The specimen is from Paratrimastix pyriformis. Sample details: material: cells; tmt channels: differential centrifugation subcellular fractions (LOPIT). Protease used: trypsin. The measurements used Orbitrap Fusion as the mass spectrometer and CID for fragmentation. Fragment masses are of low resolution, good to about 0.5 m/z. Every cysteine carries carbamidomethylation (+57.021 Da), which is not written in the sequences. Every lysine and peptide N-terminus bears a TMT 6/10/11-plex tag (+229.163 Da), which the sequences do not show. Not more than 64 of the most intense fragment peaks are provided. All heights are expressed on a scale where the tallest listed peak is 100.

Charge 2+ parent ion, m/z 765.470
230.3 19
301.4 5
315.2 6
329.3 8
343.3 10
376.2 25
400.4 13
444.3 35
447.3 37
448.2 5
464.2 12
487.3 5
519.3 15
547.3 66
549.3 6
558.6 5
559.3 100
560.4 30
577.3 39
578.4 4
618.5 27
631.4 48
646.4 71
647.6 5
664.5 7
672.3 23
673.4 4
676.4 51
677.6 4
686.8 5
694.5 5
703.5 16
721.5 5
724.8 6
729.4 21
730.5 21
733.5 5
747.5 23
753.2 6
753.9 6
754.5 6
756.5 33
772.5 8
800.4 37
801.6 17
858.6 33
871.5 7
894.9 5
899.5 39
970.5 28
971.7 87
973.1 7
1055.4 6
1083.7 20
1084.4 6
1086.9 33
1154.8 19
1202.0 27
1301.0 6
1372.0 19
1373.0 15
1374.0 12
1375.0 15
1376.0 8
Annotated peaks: {"559.3": "b3", "971.7": "y8", "631.4": "y4", "899.5": "b7", "800.4": "b6", "447.3": "y2", "444.3": "b2", "1086.9": "y9", "858.6": "y7", "756.5": "precursor-H2O²⁺", "970.5": "b8", "376.2": "y1", "672.3": "b4", "730.5": "y5", "729.4": "b5", "1083.7": "b9", "801.6": "y6", "329.3": "b1", "871.5": "a7", "448.2": "y2 iso1", "673.4": "b4 iso1"}
Interpretation: VDDLGAVAIAK
Confidence in the match: high
Modified residues: only the fixed ones; Formula: C63[13C]8H122N14[15N]2O20; Monoisotopic mass: 1528.9230 Da; Share of listed intensity explained: 51%; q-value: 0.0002; Protein: Leucine rich repeat only protein 3 (PAPYR_9388, A0ABQ8UB57); Location: 282-292; Taxon: Paratrimastix pyriformis; Precursor neutral mass: 1528.925 Da